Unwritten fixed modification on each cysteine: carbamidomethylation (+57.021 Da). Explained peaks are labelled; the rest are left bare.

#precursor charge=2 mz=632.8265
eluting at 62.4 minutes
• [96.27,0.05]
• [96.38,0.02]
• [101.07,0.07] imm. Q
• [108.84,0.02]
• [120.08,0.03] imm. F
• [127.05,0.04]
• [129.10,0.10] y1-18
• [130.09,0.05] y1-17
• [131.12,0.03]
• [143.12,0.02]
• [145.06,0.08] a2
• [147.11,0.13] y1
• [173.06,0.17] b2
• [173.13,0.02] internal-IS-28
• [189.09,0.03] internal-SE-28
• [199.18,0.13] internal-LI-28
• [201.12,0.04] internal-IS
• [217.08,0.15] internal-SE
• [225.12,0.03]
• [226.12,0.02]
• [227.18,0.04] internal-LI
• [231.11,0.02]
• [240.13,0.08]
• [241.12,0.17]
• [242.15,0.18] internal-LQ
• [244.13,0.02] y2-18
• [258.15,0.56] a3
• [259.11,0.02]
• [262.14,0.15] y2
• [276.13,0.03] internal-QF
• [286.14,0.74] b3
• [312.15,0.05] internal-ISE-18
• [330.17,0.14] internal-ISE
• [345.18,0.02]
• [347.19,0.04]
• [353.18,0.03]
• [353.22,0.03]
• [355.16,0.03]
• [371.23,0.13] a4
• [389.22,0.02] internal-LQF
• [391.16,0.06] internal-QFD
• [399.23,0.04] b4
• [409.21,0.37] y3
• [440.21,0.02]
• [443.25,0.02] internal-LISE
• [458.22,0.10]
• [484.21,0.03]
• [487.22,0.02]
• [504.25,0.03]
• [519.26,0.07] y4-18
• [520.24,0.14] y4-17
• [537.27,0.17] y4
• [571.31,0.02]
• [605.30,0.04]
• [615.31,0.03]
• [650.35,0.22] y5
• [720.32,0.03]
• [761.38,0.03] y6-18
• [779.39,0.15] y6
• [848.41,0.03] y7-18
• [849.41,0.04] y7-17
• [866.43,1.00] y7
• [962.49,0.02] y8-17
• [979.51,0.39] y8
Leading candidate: N(+0.98)GLISELQFDK (prob. 99%)
Chemical formula: C56H89N13O20 | Explained intensity: 85% | Precursor neutral mass: 1263.638 Da | Order not shown by the fragments: N1-G2

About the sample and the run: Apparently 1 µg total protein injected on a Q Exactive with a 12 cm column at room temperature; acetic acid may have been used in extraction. Protease for the digest: trypsin. The peptide ions were fragmented by HCD.